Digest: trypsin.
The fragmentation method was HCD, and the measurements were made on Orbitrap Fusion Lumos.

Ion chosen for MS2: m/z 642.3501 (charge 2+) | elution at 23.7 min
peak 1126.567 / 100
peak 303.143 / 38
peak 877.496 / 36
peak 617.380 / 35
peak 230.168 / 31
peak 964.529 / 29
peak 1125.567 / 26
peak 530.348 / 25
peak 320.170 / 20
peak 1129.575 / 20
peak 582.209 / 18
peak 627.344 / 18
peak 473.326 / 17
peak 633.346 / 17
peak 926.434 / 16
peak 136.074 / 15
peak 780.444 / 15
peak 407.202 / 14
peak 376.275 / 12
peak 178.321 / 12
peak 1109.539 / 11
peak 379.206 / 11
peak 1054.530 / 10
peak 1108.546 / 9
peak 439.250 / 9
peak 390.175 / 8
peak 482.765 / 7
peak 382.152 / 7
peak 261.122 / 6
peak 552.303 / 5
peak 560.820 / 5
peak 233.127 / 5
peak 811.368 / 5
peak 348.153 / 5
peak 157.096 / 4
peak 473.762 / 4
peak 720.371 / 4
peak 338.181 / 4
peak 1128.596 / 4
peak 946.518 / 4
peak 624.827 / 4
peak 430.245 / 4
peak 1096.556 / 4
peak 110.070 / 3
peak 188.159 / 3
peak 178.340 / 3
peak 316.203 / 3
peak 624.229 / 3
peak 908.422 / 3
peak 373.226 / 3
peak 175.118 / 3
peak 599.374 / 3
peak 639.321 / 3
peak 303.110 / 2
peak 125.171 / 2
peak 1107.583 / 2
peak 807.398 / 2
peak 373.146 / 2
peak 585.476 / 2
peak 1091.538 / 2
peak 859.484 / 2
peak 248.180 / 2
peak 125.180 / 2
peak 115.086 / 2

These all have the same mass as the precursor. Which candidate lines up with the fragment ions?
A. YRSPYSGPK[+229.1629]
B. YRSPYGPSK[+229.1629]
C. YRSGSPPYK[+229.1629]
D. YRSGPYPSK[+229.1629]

A
Tally of matched b and y ions: 14 for A, 11 for B, 9 for C and 9 for D.

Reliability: 99%
Peak labels:
376.275  y1
473.326  y2
530.348  y3
617.380  y4
780.444  y5
877.496  y6
439.250  y6++
964.529  y7
482.765  y7++
560.820  y8++
320.170  b2
407.202  b3
811.368  b7
908.422  b8
599.374  y4-H2O
859.484  y6-H2O
430.245  y6-H2O++
946.518  y7-H2O
473.762  y7-H2O++
552.303  y8-NH3++
303.143  b2-NH3
390.175  b3-NH3
379.206  a3
633.346  precursor-H2O++
233.127  int. PY-CO
261.122  int. PY
348.153  int. SPY
136.074  immonium Y
230.168  intact tag